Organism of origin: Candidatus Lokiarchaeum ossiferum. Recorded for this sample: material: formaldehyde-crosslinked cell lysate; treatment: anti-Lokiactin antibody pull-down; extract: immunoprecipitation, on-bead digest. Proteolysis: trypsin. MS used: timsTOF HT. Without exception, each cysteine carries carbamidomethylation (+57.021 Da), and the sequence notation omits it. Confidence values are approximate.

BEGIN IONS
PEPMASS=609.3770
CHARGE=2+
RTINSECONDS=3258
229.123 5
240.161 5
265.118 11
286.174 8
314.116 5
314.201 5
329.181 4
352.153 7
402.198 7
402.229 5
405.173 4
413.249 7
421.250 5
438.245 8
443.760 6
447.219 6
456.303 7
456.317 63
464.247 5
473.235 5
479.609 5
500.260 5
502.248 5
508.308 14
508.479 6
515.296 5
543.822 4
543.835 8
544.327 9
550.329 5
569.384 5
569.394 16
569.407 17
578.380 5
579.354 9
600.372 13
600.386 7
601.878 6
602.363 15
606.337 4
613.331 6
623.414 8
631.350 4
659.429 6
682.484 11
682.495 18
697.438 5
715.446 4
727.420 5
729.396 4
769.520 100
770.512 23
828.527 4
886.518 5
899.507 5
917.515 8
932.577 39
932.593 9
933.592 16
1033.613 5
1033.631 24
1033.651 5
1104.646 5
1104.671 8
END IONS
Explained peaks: [(769.520, "y7"), (456.317, "y4"), (932.577, "y8"), (1033.631, "y9"), (569.407, "y5"), (508.308, "y9-18^2+"), (600.372, "precursor-18^2+"), (265.118, "internal TY"), (682.484, "y6"), (544.327, "y10-17^2+"), (286.174, "b3"), (543.835, "y10-18^2+"), (1104.671, "y10"), (352.153, "internal TYS"), (631.350, "b6-18")]
Possible sequences:
1. LATYSLLPIVK: 99%
Modifications: none
Formula: C59H100N12O15
Precursor mass error: -3.0 ppm
Backbone bonds with an ion: 7 of 10
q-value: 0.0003
Protein's organism: Candidatus Lokiarchaeum
Neutral mass: 1216.739 Da
Stretches of unproven order: P8-K11